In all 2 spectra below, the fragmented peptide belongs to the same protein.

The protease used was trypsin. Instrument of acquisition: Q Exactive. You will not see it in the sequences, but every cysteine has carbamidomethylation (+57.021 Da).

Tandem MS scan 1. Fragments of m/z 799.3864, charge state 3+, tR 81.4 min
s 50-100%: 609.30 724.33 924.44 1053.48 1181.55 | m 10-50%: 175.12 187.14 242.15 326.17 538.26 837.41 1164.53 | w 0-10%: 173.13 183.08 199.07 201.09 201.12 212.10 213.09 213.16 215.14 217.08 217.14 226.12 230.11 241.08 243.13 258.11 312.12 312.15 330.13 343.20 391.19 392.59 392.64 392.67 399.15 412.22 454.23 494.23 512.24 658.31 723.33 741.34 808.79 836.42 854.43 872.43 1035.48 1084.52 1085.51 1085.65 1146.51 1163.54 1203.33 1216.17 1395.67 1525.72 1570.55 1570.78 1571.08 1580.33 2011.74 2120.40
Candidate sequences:
#1 EAESLQTIETLQESIDAFTDR 99%
Explained peaks: 173.13 -> int(SL-CO) | 175.12 -> y1 | 183.08 -> b2-H2O | 187.14 -> int(TI-CO) | 199.07 -> int(ES-H2O) | 201.09 -> b2 | 201.12 -> int(SL) | 212.10 -> int(QT-H2O) | 215.14 -> int(TI) | 217.08 -> int(ES) | 230.11 -> int(QT) | 242.15 -> int(LQ) | 243.13 -> int(IE) | 258.11 -> int(QE) | 312.12 -> b3-H2O | 330.13 -> b3 | 343.20 -> int(LQT) | 391.19 -> y3 | 399.15 -> b4-H2O | 512.24 -> b5-H2O | 538.26 -> y4 | 609.30 -> y5 | 658.31 -> b6 | 724.33 -> y6 | 741.34 -> b7-H2O | 837.41 -> y7 | 854.43 -> b8-H2O | 872.43 -> b8 | 924.44 -> y8 | 1035.48 -> y9-H2O | 1053.48 -> y9 | 1084.52 -> b10-H2O | 1085.51 -> b10-NH3 | 1163.54 -> y10-H2O | 1164.53 -> y10-NH3 | 1181.55 -> y10 | 1395.67 -> y12

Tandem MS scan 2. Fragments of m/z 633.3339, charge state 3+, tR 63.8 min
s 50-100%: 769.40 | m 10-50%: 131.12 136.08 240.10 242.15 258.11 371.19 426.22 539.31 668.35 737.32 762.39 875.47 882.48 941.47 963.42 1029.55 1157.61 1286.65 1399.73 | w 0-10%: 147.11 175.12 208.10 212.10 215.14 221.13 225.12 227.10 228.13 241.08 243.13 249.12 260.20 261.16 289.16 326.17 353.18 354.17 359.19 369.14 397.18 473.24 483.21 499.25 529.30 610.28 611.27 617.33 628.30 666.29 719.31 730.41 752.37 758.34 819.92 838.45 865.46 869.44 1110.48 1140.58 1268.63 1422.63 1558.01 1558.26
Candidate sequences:
#1 LQQELEQFITELHNR 98%
Explained peaks: 175.12 -> y1 | 215.14 -> int(IT) | 225.12 -> b2-NH3 | 240.10 -> int(QE-H2O) | 242.15 -> b2 | 243.13 -> int(EL) | 258.11 -> int(QE) | 289.16 -> y2 | 353.18 -> b3-NH3 | 371.19 -> int(QEL) | 426.22 -> y3 | 499.25 -> b4 | 539.31 -> y4 | 668.35 -> y5 | 752.37 -> y6-NH3 | 769.40 -> y6 | 819.92 -> y13-H2O++ | 865.46 -> y7-NH3 | 869.44 -> b7 | 882.48 -> y7 | 1029.55 -> y8 | 1140.58 -> y9-NH3 | 1157.61 -> y9 | 1268.63 -> y10-H2O | 1286.65 -> y10 | 1399.73 -> y11

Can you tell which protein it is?
Nuclease SbcCD subunit C (sbcC, A0AAE6M7S3, Treponema phagedenis).

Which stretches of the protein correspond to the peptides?
LQQELEQFITELHNR (323-337), EAESLQTIETLQESIDAFTDR (396-416).

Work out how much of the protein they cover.
36 of 1029 residues covered (3%).